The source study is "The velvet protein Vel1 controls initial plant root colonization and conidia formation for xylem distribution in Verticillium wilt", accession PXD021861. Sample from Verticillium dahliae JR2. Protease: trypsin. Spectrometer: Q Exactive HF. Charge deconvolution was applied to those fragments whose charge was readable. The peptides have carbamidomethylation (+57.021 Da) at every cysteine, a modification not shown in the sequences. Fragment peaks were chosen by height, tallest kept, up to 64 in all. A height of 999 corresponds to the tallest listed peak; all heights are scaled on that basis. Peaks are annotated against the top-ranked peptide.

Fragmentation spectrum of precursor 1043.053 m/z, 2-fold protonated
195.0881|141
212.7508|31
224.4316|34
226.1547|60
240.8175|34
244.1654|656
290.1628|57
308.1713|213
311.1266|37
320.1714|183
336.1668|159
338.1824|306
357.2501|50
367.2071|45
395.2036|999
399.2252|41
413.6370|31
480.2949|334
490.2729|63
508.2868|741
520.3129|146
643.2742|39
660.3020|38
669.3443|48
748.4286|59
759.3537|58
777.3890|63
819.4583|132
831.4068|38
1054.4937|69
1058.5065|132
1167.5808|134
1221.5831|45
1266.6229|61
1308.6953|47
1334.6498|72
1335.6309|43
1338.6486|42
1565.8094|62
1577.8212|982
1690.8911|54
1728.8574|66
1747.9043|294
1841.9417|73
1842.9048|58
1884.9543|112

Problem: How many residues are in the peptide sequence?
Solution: A total of 19 residues.

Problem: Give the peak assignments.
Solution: y2 (244.1654), y3 (357.2501), y4 (520.3129), y6 (748.4286), y7 (819.4583), y14 (1577.8212), y15 (1690.8911), b3 (338.1824), b4 (395.2036), b5 (508.2868), b8 (777.3890), b10 (1054.4937), b11 (1167.5808), b13^2+ (669.3443), b15 (1565.8094), b16 (1728.8574), b17 (1841.9417), y2-H2O (226.1547), b3-H2O (320.1714), b5-H2O (490.2729), a4 (367.2071), a5 (480.2949), internal HG (195.0881), internal LHG (308.1713), internal VALD (399.2252), internal PGDYNL (660.3020)

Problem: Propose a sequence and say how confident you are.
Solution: SLHGLPGDYNLVALDYLPK
Est. probability: 99%

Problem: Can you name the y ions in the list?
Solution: y2, y3, y4, y6, y7, y14 and y15.

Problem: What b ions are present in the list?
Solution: b3, b4, b5, b8, b10, b11, b13, b15, b16 and b17.